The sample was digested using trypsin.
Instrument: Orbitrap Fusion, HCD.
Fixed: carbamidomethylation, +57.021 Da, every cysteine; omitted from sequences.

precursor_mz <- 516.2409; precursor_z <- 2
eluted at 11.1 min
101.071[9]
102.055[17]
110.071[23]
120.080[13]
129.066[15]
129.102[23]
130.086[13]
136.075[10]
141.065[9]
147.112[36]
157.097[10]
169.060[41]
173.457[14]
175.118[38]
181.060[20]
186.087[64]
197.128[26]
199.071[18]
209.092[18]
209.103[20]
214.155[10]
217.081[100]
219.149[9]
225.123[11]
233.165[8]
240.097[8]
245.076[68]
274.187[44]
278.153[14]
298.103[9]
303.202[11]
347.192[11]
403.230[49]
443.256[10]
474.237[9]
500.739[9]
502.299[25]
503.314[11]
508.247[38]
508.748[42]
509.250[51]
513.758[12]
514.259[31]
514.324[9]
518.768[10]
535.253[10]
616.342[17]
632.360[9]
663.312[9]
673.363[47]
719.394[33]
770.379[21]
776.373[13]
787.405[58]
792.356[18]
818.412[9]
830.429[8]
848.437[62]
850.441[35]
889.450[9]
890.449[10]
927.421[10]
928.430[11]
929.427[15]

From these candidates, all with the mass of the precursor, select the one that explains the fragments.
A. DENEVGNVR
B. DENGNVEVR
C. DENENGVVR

The answer is B, DENGNVEVR.

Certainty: secure
Labelled peaks:
m/z 175.118: y1
m/z 274.187: y2
m/z 403.230: y3
m/z 502.299: y4
m/z 616.342: y5
m/z 673.363: y6
m/z 787.405: y7
m/z 245.076: b2
m/z 770.379: y7-NH3
m/z 217.081: a2
m/z 102.055: imm(E)